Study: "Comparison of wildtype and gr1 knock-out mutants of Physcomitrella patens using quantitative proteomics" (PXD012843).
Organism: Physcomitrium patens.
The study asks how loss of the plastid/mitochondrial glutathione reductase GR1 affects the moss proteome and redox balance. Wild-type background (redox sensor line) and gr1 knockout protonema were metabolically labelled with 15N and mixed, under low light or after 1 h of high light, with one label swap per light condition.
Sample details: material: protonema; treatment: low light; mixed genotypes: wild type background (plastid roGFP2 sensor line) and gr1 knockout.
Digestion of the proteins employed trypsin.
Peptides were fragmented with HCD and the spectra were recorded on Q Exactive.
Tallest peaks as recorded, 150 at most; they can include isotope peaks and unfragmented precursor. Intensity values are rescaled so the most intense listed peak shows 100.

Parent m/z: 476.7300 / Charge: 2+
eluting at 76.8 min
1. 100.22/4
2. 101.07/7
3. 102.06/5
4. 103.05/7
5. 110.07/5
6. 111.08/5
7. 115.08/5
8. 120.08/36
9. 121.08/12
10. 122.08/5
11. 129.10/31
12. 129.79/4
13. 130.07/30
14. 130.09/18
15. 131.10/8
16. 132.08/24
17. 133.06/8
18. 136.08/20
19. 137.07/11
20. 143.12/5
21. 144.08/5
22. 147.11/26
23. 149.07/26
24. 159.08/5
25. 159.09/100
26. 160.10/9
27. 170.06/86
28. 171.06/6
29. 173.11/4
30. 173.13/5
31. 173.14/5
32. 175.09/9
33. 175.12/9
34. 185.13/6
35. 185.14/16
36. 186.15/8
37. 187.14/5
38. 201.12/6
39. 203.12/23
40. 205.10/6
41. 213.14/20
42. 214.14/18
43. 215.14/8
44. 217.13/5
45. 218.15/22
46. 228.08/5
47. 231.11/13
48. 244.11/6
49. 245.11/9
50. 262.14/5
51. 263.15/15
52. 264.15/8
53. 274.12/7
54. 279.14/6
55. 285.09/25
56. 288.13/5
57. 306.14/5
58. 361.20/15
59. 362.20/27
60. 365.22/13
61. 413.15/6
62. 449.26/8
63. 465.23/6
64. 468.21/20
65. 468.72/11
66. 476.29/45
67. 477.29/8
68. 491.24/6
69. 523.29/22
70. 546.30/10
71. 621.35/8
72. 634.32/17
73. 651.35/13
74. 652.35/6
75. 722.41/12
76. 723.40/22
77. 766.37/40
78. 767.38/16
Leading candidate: WDQGTFAK (almost certain, 99%)
PTMs: none
Theoretical neutral mass: 951.4450 Da
Intensity explained: 38%
Organism: Physcomitrium patens
Neutral mass: 951.445 Da
Matched peaks: 147.11 -> y(1), 218.15 -> y(2), 365.22 -> y(3), 523.29 -> y(5), 651.35 -> y(6), 766.37 -> y(7), 129.10 -> y(1)-H2O, 130.09 -> y(1)-NH3, 201.12 -> y(2)-NH3, 634.32 -> y(6)-NH3, 413.15 -> b(3)-NH3, 274.12 -> a(2), 468.21 -> p-NH3^2, 288.13 -> internal GTF-H2O, 306.14 -> internal GTF, 101.07 -> Imm-Q, 120.08 -> Imm-F, 159.09 -> Imm-W, 160.10 -> Imm-W 13C, 468.72 -> p-NH3^2 13C, 652.35 -> y(6) 13C, 767.38 -> y(7) 13C